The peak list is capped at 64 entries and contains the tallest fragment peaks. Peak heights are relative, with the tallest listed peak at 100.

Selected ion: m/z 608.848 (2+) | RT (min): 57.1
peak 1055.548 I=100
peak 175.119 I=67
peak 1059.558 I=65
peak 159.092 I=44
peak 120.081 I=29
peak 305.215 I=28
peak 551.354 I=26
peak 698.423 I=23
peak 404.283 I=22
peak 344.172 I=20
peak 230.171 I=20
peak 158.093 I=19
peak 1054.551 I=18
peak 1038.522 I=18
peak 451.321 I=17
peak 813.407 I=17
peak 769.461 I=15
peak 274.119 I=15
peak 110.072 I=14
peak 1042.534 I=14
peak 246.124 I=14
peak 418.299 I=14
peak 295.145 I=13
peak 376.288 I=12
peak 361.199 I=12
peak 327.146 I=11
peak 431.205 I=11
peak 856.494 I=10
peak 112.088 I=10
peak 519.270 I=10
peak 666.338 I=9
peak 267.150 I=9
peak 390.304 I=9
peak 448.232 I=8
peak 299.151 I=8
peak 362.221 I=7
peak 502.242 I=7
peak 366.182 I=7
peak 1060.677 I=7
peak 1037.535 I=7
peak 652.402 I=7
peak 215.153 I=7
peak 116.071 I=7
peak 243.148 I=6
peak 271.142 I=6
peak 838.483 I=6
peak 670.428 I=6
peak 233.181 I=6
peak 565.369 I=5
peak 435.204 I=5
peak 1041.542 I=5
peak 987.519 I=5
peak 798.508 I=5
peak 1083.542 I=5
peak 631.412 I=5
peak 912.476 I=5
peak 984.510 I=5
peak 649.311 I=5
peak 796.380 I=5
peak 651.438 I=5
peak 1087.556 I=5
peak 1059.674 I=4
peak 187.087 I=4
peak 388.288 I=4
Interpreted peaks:
175.119 → y1 +R
361.199 → y2 +W
448.232 → y3 +S
519.270 → y4 +A
666.338 → y5 +F
813.407 → y6 +F
404.283 → b1 +(tmtpro)-V
551.354 → b2 +F
698.423 → b3 +F
769.461 → b4 +A
856.494 → b5 +S
158.093 → y1-NH3
344.172 → y2-NH3
431.205 → y3-NH3
502.242 → y4-NH3
649.311 → y5-NH3
796.380 → y6-NH3
838.483 → b5-H2O
376.288 → a1
670.428 → a3
246.124 → int SW-CO
267.150 → int FF-CO
274.119 → int SW
295.145 → int FF
366.182 → int FFA
112.088 → R-NH3 immonium
120.081 → F immonium
159.092 → W immonium
305.215 → tag ion
Interpretation: (tmtpro)-VFFASWR [0.99]
Mods: a TMTpro tag on the N-terminus; Elemental formula: C54[13C]7H86N12[15N]2O12; Intensity explained: 52%; Cleavages seen: 6 of 6; Precursor neutral mass: 1215.681 Da; Residues whose order the peaks leave open: none

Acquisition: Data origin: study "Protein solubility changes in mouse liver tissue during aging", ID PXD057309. Organism: Mus musculus. The sample was digested using trypsin. Acquisition details: instrument Orbitrap Exploris 480, fragmentation HCD.